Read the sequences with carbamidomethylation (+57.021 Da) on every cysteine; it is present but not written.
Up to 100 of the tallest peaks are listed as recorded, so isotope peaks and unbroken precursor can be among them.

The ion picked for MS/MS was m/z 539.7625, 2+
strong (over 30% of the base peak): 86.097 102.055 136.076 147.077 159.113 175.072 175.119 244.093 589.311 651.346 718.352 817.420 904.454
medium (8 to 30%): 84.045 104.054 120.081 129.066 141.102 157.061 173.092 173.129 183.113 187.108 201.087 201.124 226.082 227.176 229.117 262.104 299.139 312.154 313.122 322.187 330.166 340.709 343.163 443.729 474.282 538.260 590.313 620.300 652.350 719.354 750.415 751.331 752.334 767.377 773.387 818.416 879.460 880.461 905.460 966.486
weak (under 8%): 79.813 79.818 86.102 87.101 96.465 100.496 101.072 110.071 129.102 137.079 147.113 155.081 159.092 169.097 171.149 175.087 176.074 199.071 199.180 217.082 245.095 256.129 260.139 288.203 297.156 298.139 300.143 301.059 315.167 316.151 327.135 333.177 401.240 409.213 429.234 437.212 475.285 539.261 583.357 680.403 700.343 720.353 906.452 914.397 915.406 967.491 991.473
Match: SSSVEDWLR
Chance of being right: 99%
Other possibilities: none in contention
Mods: none | Molecular formula: C46H71N13O17 | Precursor mass error: +1.3 ppm | Share of listed intensity explained: 51% | Backbone bonds with an ion: 8 of 8 | Protein: Acetyl-CoA carboxylase (WBGene00095227, A0A2A6CU41) | Species: Pristionchus pacificus | Neutral mass: 1077.510 Da | Stretches of unproven order: none
Assignments:
84.05 → imm(E-H2O)
86.10 → imm(L/I)
87.10 → imm(L/I)+i
102.06 → imm(E)
147.08 → a2
157.06 → b2-H2O
159.09 → imm(W)
159.11 → int. SV-CO
169.10 → int. SV-H2O
175.07 → b2
175.12 → y1
176.07 → b2+i
187.11 → int. SV
229.12 → int. VE
244.09 → b3-H2O
245.10 → b3-H2O+i
262.10 → b3
288.20 → y2
298.14 → int. SVE-H2O
316.15 → int. SVE
343.16 → b4-H2O
409.21 → y6^2
443.73 → y7-H2O^2
474.28 → y3
475.29 → y3+i
589.31 → y4
590.31 → y4+i
700.34 → y5-H2O
718.35 → y5
719.35 → y5+i
720.35 → y5+2i
817.42 → y6
904.45 → y7
991.47 → y8
Likely interfering peptide: LSEVLTDFR, 2+, precursor 540.29. Ions: b2 201.12, y2 322.19, b3 330.17, b4 429.23, y3 437.21, y4 538.26, y5 651.35, y6 750.42, y7 879.46, b8 905.46, y8 966.49

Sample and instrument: Organisms in this study: Caenorhabditis briggsae and Pristionchus pacificus. Sample conditions: material: whole animals (gravid adults); genotype: wild type; treatment: IgG control (rabbit IgG); time: adult; extract: immunoprecipitation. Digestion enzyme: trypsin. Data were collected with HCD fragmentation on Q Exactive Plus.